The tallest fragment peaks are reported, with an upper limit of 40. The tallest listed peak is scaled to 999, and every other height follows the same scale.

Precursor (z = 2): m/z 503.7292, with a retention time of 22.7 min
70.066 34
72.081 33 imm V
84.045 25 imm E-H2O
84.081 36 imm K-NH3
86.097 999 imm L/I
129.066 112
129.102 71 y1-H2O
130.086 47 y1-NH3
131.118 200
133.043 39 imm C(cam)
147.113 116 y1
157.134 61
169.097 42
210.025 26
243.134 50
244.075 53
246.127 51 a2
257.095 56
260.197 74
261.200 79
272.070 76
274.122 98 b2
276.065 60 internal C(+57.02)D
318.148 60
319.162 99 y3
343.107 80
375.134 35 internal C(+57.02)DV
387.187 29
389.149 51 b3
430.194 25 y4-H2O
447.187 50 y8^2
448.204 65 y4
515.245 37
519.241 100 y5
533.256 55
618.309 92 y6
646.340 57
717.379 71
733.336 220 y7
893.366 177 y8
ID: IC(+57.02)DVAEGDK
Certainty: very strong
Mods: carbamidomethylation on C2 | Precursor mass error: +0.1 ppm | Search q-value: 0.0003 | Precursor neutral mass: 1005.444 Da | Residues the ladder does not order: G7-D8

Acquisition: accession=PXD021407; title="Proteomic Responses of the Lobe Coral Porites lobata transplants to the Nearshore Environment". Organism(s): Porites lobata. Experimental condition: material: coral fragment; extract: host S9 post-mitochondrial protein fraction, tryptic digest. Digest: trypsin. Spectra were acquired by HCD fragmentation; the instrument was Q Exactive.